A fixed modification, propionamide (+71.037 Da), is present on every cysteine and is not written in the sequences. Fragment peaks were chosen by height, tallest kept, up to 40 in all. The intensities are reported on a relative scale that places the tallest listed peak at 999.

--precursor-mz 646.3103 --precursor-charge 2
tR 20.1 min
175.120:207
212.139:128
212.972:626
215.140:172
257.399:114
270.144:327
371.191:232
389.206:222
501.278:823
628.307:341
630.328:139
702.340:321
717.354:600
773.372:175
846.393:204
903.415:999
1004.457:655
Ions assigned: 175.120 -> y1 +R | 501.278 -> y4 +PQT | 630.328 -> y5 +E | 717.354 -> y6 +S | 846.393 -> y7 +E | 903.415 -> y8 +G | 1004.457 -> y9 +T | 389.206 -> b4 | 270.144 -> b3-H2O | 371.191 -> b4-H2O | 215.140 -> int(LT)
Peptide: SSLTGESEPQTR - secure
Mods: none
Chemical formula: C51H86N16O23
Stretches of unproven order: S1-L3, P9-T11

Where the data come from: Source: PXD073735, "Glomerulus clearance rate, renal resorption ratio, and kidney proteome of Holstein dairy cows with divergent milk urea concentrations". The biological source of the sample is Bos taurus. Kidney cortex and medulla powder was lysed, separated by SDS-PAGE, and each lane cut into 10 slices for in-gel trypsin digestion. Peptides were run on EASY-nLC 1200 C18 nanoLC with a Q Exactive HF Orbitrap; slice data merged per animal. Experimental condition: strain: German Holstein; material: kidney cortex and medulla; medium: total mixed ration, 15% crude protein. Peptides were produced with trypsin as the protease. Data were collected on Q Exactive HF.